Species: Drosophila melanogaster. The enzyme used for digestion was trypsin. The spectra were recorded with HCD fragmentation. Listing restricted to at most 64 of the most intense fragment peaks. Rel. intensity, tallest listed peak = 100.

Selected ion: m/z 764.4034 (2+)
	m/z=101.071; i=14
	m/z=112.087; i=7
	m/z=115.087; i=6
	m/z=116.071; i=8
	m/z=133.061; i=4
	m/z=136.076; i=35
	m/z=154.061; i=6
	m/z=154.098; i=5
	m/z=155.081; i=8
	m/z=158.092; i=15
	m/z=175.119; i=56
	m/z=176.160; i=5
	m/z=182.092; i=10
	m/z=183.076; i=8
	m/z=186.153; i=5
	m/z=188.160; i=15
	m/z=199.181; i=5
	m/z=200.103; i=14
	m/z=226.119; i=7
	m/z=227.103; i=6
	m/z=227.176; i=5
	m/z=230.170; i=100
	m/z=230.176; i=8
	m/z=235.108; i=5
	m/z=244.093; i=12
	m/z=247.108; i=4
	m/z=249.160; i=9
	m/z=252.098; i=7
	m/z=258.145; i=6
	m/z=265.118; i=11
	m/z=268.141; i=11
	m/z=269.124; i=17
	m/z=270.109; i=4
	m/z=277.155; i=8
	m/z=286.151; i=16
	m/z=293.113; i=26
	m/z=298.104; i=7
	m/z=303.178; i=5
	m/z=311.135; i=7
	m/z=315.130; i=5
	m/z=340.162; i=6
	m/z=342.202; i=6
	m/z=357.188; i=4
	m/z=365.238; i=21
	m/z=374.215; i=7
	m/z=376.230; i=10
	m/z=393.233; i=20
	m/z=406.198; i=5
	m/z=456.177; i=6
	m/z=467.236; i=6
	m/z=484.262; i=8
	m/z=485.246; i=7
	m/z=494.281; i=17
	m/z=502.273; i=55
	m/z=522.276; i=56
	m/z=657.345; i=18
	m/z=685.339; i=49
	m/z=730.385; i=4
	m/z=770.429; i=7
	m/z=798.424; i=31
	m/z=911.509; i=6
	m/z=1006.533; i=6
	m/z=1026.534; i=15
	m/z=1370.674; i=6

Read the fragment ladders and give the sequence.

At charge 2+, a precursor m/z of 764.4034 gives a neutral mass of 1526.792 Da.

y series (read from the C-terminus; start 19.018, water plus a proton):
y1 175.119: +156.101 = R
y2 303.178: +128.059 = Q
y3 374.215: +71.037 = A
y4 502.273: +128.058 = Q
y6 730.385: +228.112 = a gap consistent with D + L/I, or E + V, or M + P
y8 1006.533: +276.148 = a gap consistent with L/I + Y
Remainder from the last y ion to MH+: 521.27 = a gap consistent with E + Y, after taking off the terminal +229.16

The b series goes from the N-terminus, and its starting value is a proton (1.007):
b1 393.233: +392.226 = Y with the terminal +229.16
b2 522.276: +129.043 = E
b3 685.339: +163.063 = Y
b4 798.424: +113.085 = L/I
b5 911.509: +113.085 = L/I
b6 1026.534: +115.025 = D

The peptide matched here is [TMT6plex]-YEYLLDQAQR; its mass is calculated as 1526.793 Da. These steps cannot tell L from I.

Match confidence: high
Assignments: [(101.07, "imm. Q"), (112.09, "imm. R-NH3"), (136.08, "imm. Y"), (158.09, "y1-NH3"), (175.12, "y1"), (199.18, "int(LL-CO)"), (200.10, "int(QA)"), (227.18, "int(LL)"), (230.17, "whole tag"), (244.09, "int(DQ)"), (249.16, "int(YL-CO)"), (265.12, "int(EY-CO)"), (277.16, "int(YL)"), (286.15, "y2-NH3"), (293.11, "int(EY)"), (303.18, "y2"), (315.13, "int(DQA)"), (342.20, "int(LLD)"), (357.19, "y3-NH3"), (365.24, "a1"), (374.22, "y3"), (393.23, "b1"), (406.20, "int(EYL)"), (484.26, "y4-H2O"), (485.25, "y4-NH3"), (494.28, "a2"), (502.27, "y4"), (522.28, "b2"), (657.35, "a3"), (685.34, "b3"), (730.39, "y6"), (770.43, "a4"), (798.42, "b4"), (911.51, "b5"), (1006.53, "y8"), (1026.53, "b6")]